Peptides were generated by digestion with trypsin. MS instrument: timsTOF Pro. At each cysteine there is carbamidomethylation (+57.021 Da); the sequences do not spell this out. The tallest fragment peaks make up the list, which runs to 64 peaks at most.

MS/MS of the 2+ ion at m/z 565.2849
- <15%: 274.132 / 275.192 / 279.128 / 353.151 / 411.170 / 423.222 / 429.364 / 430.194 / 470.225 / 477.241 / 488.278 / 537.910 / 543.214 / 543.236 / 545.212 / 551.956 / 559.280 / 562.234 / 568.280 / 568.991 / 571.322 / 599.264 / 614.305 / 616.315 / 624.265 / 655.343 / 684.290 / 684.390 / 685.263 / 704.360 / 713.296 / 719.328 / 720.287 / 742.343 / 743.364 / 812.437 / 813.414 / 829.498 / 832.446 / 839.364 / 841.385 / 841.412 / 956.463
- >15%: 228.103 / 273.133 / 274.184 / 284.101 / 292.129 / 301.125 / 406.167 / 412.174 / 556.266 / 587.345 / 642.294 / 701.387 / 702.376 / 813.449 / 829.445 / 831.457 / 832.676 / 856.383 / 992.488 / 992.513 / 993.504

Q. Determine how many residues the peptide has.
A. Length: 9 residues.

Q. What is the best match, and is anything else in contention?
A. HYQNVVDVR
Certainty: confident
Other possibilities: none found

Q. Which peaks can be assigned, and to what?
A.
829.445,y7
701.387,y6
274.184,y2
856.383,b7
642.294,b5
992.513,y8
406.167,int. YQN
301.125,b2
273.133,a2
587.345,y5
488.278,y4
839.364,b7-17
411.170,b3-18